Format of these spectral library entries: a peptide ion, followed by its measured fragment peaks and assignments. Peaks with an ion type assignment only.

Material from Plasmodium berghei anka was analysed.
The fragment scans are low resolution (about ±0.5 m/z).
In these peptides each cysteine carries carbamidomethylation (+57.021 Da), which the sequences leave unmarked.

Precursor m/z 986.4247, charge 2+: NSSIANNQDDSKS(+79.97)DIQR
* 175.1,45% (y1)
* 202.1,54% (b2)
* 271.2,86% (b3-H2O)
* 289.1,24% (b3)
* 303.1,38% (y2)
* 384.2,57% (b4-H2O)
* 416.2,100% (y3)
* 417.2,17% (y3 iso1)
* 445.2,17% (a5)
* 531.3,61% (y4)
* 587.4,13% (b6)
* 600.3,56% (y5-H3PO4)
* 693.3,33% (y11++)
* 698.4,22% (y5)
* 701.4,26% (b7)
* 728.3,29% (y6-H3PO4)
* 815.4,49% (y7-H3PO4)
* 816.4,16% (y7-H3PO4 iso1)
* 886.0,15% (y15++)
* 913.6,16% (y7)
* 929.4,26% (y16++)
* 937.7,51% (precursor-H3PO4++)
* 977.6,21% (precursor-H2O++)
* 1045.6,14% (y9-H3PO4)
Certainty: 95%
Lower-ranked matches: NSSIANNQDDS(+79.97)KSDIQR, 5%

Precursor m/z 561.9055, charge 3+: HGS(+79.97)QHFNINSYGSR
* 120.1,56% (immonium F)
* 136.1,66% (immonium Y)
* 175.1,26% (y1)
* 195.1,20% (b2)
* 262.1,20% (y2)
* 265.2,31% (b5-H3PO4++)
* 314.2,55% (b5++)
* 319.2,18% (y3)
* 338.8,22% (b6-H3PO4++)
* 387.8,24% (b6++)
* 392.1,24% (b4-H3PO4)
* 395.9,57% (b7-H3PO4++)
* 444.9,100% (b7++)
* 452.4,16% (b8-H3PO4++)
* 482.2,23% (y4)
* 501.1,25% (b8++)
* 553.1,31% (b10-H3PO4++)
* 569.2,48% (y5)
* 627.2,24% (b5)
* 666.2,21% (y6-NH3)
* 683.3,75% (y6)
* 684.3,34% (y6 iso1)
* 790.3,17% (b7-H3PO4)
* 796.3,32% (y7)
* 797.3,19% (y7 iso1)
* 910.4,50% (y8)
* 911.4,29% (y8 iso1)
* 1057.4,20% (y9)
Certainty: 99%